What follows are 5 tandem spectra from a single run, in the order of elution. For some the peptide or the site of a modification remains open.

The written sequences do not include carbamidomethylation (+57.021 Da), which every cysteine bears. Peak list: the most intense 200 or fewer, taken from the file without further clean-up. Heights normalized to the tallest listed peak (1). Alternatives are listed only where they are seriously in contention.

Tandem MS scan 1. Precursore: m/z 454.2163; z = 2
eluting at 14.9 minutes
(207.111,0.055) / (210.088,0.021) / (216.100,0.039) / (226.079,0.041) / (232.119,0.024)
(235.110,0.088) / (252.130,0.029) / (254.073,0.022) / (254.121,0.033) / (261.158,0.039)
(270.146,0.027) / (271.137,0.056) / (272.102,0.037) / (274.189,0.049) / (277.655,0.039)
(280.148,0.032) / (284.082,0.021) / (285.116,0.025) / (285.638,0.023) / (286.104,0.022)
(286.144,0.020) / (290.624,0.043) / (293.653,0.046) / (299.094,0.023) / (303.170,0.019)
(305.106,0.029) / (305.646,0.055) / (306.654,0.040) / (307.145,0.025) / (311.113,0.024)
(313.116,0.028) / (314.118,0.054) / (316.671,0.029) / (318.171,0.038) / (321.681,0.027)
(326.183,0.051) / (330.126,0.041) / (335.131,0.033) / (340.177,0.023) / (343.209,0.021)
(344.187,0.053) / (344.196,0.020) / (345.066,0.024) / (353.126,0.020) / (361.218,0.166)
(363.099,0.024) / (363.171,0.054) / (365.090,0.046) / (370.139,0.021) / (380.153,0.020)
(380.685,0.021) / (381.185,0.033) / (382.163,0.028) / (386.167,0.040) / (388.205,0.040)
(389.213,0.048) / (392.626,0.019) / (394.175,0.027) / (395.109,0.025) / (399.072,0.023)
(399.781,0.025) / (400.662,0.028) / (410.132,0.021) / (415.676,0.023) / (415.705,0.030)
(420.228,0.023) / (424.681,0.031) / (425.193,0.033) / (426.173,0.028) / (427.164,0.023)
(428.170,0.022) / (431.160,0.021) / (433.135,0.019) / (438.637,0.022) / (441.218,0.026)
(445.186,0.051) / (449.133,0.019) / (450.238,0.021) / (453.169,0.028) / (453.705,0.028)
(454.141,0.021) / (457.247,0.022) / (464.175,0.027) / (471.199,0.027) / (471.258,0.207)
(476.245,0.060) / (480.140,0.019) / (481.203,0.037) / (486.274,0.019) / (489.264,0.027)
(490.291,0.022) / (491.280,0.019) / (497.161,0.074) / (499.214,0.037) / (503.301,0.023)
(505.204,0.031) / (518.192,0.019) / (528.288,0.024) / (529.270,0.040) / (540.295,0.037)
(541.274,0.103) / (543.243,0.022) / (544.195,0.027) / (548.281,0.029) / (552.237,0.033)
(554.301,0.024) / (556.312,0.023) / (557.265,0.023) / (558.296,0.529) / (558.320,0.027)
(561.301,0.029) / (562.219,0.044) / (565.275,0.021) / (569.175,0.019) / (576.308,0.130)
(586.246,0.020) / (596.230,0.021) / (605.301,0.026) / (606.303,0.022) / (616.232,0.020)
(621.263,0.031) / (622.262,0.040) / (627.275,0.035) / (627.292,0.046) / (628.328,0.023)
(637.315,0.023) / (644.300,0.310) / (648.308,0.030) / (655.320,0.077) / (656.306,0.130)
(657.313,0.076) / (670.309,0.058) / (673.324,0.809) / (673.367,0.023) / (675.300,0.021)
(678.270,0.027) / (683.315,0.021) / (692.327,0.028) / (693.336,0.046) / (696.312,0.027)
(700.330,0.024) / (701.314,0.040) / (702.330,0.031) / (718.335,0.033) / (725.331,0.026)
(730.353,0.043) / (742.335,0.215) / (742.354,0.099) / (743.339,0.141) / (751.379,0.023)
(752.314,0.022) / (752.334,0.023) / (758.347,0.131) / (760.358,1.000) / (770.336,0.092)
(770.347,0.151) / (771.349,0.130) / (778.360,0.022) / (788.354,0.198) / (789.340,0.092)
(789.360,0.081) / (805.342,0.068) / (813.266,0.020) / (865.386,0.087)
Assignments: nothing assigned
Leading candidate: not identified

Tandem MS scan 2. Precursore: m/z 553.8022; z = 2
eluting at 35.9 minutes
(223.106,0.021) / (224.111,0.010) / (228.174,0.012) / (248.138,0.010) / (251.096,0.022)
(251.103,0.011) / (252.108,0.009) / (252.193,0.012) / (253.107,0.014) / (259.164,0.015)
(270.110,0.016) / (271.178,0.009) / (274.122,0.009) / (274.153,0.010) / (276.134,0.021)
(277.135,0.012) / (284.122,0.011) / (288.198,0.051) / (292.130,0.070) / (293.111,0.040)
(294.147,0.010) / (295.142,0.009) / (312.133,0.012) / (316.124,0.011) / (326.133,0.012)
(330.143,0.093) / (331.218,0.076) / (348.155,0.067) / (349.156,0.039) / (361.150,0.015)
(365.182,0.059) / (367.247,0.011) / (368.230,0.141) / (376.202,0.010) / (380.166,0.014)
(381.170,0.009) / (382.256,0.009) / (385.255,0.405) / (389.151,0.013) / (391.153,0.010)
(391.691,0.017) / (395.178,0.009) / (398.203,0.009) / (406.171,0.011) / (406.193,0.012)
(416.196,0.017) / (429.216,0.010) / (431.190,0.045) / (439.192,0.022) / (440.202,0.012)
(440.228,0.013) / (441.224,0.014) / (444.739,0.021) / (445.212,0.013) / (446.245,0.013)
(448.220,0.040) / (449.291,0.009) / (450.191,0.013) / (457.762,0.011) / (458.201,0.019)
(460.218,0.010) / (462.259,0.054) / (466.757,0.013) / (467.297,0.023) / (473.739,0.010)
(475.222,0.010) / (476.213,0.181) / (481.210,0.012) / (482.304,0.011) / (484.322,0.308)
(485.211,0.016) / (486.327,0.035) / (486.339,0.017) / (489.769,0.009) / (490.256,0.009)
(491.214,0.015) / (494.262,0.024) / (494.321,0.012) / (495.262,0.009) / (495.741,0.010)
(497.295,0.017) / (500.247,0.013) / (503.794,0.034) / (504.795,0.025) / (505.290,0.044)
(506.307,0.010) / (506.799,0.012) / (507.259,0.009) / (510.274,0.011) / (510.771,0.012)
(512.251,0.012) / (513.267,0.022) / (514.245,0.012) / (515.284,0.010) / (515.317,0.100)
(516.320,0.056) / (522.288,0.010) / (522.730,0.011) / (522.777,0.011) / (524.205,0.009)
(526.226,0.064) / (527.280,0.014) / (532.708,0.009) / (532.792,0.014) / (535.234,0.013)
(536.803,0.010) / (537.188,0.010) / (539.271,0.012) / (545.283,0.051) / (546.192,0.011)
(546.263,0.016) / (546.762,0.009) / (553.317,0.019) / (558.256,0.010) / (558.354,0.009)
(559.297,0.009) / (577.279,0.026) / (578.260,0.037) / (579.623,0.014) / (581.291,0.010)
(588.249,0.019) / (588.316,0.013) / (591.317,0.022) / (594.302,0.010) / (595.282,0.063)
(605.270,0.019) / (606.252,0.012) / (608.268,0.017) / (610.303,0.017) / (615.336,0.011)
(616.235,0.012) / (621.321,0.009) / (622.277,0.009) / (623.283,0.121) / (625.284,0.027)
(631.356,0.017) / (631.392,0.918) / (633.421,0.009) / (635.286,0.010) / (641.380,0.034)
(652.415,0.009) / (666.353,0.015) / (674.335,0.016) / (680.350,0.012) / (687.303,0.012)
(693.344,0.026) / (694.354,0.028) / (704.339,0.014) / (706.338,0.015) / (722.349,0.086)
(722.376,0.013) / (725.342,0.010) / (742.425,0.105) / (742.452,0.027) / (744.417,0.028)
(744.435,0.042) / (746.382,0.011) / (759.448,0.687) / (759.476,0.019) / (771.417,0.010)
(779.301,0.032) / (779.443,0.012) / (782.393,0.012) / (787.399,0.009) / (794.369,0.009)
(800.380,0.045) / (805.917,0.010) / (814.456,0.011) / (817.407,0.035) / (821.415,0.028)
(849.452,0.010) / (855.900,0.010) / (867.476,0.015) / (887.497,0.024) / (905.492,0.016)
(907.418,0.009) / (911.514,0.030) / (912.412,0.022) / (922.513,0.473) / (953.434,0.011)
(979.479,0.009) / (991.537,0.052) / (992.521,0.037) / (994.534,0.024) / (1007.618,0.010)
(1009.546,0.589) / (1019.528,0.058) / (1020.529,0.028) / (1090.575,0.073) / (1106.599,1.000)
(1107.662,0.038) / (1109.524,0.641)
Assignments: 1106.599 precursor, 631.392 y5, 759.448 y6, 1009.546 y8, 922.513 y7, 385.255 y3, 484.322 y4, 476.213 b4, 368.230 y3-NH3, 623.283 b5, 742.425 y6-NH3, 330.143 b3-H2O, 722.349 b6, 292.130 internal-YQ, 348.155 b3, 526.226 internal-SYQF, 595.282 a5, 991.537 y8-H2O, 448.220 a4, 992.521 y8-NH3, 694.354 a6, 467.297 y4-NH3, 223.106 internal-SY-CO, 276.134 internal-QF, 458.201 b4-H2O, 605.270 b5-H2O, 905.492 y7-NH3, 704.339 b6-H2O, 606.252 b5-NH3, 251.103 internal-SY, 367.247 y3-H2O, 248.138 internal-QF-CO, 271.178 y2-NH3
Leading candidate: PSYQFVPIR
How sure: confident
Mods: none
Molecular formula: C53H79N13O13
Monoisotopic mass: 1105.5920 Da
Mass error: -2.0 ppm
Share of listed intensity explained: 62%
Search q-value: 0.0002

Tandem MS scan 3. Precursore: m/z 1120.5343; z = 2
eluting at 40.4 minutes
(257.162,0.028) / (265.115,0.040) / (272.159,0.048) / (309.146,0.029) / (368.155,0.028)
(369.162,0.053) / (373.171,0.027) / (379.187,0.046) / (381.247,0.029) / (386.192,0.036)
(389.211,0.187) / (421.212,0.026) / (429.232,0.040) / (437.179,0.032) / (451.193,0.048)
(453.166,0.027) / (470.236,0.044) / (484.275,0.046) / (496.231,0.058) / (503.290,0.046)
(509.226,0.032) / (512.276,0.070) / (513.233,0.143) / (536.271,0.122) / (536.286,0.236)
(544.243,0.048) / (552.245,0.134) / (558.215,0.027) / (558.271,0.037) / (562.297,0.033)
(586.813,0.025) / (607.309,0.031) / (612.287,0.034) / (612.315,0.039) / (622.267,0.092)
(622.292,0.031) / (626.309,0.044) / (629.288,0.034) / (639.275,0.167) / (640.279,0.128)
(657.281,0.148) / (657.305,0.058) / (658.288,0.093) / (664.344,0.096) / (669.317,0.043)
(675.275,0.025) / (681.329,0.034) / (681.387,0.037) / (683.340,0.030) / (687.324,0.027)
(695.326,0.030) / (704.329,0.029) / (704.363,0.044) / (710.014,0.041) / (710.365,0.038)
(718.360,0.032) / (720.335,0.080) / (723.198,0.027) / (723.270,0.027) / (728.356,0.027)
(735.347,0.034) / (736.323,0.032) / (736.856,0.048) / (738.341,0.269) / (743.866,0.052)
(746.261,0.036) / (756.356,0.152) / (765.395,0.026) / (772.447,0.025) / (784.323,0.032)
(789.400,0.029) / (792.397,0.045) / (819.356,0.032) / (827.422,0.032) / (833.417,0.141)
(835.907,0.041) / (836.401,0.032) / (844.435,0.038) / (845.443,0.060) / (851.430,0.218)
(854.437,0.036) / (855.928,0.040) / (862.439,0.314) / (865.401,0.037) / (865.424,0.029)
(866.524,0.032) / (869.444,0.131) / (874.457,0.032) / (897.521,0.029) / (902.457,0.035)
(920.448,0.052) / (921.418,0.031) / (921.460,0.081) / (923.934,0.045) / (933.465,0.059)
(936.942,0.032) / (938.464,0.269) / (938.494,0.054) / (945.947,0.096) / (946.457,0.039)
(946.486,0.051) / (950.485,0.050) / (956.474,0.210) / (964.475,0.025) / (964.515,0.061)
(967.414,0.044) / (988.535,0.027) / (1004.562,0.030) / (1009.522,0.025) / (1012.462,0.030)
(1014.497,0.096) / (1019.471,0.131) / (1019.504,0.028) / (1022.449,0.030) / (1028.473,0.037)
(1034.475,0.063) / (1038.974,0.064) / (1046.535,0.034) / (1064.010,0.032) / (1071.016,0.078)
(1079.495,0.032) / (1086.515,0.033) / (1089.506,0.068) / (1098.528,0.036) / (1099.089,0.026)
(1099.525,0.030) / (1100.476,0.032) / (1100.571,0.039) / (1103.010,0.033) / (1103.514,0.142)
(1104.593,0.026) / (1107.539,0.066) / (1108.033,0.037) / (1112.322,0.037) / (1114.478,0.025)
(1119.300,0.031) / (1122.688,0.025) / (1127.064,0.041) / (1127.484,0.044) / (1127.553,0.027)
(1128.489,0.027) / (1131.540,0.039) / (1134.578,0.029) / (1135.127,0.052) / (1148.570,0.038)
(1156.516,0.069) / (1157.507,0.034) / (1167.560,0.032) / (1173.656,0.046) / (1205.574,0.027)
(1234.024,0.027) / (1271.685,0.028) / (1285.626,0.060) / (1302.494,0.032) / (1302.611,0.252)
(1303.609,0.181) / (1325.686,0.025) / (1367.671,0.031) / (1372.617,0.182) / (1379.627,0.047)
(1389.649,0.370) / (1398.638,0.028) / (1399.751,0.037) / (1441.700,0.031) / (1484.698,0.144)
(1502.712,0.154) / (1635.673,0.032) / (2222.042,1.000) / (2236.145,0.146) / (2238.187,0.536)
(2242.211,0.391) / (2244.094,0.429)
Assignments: 1389.649 y13, 862.439 y8, 938.464 b9, 738.341 b7, 1302.611 y12, 536.286 y4, 851.430 b8, 389.211 y3, 1372.617 y13-NH3, 1303.609 y12 isotope, 639.275 b6, 1502.712 y14, 1484.698 y14-H2O, 513.233 b4, 833.417 b8-H2O, 552.245 b5-H2O, 1019.471 y19++, 640.279 b6 isotope, 664.344 y6, 945.947 y18++, 720.335 b7-H2O, 920.448 b9-H2O, 792.397 y15-H2O++, 835.907 y16++, 1131.540 b11-H2O, 844.435 y8-H2O, 437.179 internal-FYGS[Dehydrated], 836.401 y16++ isotope, 936.942 y18-H2O++, 607.309 y5, 695.326 y13++, 257.162 y2-NH3, 1205.574 y11, 765.395 y7
Leading candidate: TTFYGS[Dehydrated]VLSPNNDPTGAFDVR
How sure: tentative

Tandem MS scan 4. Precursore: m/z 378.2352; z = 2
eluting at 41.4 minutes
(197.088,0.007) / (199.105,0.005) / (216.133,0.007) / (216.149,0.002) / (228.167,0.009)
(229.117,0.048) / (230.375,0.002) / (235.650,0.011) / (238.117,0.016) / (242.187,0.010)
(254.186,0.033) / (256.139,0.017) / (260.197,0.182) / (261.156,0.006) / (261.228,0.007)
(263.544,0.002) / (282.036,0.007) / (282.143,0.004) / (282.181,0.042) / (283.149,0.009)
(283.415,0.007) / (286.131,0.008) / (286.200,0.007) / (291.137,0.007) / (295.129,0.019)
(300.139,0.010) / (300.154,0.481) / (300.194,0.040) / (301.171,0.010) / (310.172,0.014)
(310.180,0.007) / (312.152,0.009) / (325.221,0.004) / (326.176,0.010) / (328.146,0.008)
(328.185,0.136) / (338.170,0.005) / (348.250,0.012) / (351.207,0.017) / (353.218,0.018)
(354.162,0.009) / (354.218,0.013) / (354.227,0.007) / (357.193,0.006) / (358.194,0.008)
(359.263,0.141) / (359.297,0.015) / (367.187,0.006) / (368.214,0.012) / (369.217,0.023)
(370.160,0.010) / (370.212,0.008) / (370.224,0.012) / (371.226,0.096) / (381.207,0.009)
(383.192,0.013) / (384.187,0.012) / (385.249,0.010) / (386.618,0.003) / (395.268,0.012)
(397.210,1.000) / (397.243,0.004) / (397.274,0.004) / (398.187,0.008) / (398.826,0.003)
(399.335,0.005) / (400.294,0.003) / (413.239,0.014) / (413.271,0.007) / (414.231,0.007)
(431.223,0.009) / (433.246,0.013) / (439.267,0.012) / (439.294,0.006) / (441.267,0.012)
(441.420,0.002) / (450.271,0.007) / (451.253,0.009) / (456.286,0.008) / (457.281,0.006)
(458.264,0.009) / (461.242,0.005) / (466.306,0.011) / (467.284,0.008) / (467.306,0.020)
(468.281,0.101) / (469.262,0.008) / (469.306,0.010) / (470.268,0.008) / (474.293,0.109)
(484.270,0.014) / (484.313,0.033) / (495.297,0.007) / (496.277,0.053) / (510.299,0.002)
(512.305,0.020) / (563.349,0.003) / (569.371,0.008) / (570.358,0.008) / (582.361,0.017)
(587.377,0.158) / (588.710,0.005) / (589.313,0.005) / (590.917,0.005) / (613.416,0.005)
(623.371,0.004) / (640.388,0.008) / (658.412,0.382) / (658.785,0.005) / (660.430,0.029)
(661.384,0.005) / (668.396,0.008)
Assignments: 397.210 b4, 300.154 internal-AID, 658.412 y6, 260.197 y2, 587.377 y5, 359.263 y3, 328.185 internal-IDV, 474.293 y4, 468.281 a5, 496.277 b5, 229.117 internal-ID, 282.181 b3, 254.186 a3, 242.187 y2-H2O, 570.358 y5-NH3, 456.286 y4-H2O, 569.371 y5-H2O
Leading candidate: PAIDVLK
How sure: confident
Mods: none
Molecular formula: C35H62N8O10
Monoisotopic mass: 754.4589 Da
Mass error: -4.0 ppm
Share of listed intensity explained: 74%
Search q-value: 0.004

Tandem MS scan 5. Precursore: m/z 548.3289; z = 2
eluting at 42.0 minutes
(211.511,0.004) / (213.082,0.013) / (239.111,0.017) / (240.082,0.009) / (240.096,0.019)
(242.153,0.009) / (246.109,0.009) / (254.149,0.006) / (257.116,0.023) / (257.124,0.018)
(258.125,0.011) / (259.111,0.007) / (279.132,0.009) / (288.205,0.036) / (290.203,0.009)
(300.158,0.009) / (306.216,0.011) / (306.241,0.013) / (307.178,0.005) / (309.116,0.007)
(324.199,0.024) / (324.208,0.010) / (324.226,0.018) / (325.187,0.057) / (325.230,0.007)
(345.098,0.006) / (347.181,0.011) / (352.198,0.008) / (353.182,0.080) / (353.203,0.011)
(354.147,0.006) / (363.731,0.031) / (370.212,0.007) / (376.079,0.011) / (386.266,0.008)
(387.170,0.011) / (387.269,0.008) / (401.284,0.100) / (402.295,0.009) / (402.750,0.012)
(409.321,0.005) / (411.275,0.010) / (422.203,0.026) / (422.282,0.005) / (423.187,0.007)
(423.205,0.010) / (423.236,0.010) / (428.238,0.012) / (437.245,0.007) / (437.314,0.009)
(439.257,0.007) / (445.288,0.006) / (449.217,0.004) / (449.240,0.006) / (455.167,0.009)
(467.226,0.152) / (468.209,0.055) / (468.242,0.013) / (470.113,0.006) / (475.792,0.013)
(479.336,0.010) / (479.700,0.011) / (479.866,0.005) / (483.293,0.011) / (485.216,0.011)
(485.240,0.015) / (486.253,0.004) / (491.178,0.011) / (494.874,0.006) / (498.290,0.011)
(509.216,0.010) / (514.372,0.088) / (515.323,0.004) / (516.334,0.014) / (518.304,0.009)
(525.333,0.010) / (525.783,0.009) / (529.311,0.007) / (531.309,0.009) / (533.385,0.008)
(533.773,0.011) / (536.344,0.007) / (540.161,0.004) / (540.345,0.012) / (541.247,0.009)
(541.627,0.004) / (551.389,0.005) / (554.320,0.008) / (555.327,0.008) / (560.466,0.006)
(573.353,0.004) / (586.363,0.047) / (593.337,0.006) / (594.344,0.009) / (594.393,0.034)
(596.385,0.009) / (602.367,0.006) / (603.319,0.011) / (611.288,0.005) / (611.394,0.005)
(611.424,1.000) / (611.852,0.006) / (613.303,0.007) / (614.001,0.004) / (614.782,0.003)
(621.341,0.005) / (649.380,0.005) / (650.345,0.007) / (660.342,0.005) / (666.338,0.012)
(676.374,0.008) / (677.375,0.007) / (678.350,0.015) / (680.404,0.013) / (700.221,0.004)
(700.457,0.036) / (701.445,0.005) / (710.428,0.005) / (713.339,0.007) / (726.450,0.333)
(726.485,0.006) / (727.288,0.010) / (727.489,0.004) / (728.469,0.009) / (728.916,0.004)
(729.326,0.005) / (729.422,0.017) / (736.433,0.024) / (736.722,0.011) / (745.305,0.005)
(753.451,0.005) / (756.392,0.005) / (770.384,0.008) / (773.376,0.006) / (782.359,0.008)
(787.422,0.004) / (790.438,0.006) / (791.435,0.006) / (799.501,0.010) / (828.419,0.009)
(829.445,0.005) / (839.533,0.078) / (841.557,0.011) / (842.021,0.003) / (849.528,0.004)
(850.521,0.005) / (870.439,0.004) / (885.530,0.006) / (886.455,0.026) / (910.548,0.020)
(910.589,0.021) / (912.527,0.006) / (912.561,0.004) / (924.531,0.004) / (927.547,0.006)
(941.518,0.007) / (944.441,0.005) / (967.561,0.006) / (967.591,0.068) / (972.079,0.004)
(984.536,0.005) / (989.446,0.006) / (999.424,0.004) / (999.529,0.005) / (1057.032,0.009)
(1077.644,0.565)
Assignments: 611.424 y5, 726.450 y6, 467.226 b5-H2O, 401.284 y3, 514.372 y4, 353.182 b4-NH3, 839.533 y7, 967.591 y9, 468.209 b5-NH3, 288.205 y2, 594.393 y5-NH3, 363.731 y6++, 910.589 y8, 240.096 b3-NH3, 324.226 internal-PLL, 257.124 b3, 239.111 b3-H2O, 678.350 b7-NH3, 485.240 b5, 475.792 y9-NH3++, 306.216 y5++, 437.314 internal-PLLL, 300.158 internal-ALD, 352.198 b4-H2O, 370.212 b4, 325.230 internal-PLL isotope, 439.257 internal-LDPL, 790.438 b8-H2O, 791.435 b8-H2O isotope
Leading candidate: QGALDPLLLR
How sure: confident
Mods: none
Molecular formula: C49H86N14O14
Monoisotopic mass: 1094.6448 Da
Mass error: -1.4 ppm
Share of listed intensity explained: 56%
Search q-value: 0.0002

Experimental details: The biological material was derived from Caulobacter vibrioides NA1000. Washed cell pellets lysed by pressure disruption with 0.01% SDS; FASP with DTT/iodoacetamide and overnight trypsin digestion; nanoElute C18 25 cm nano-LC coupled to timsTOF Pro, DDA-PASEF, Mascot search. Sample details: strain: NA1000; material: whole cells. Proteins were proteolysed with trypsin. Acquisition was done on timsTOF Pro.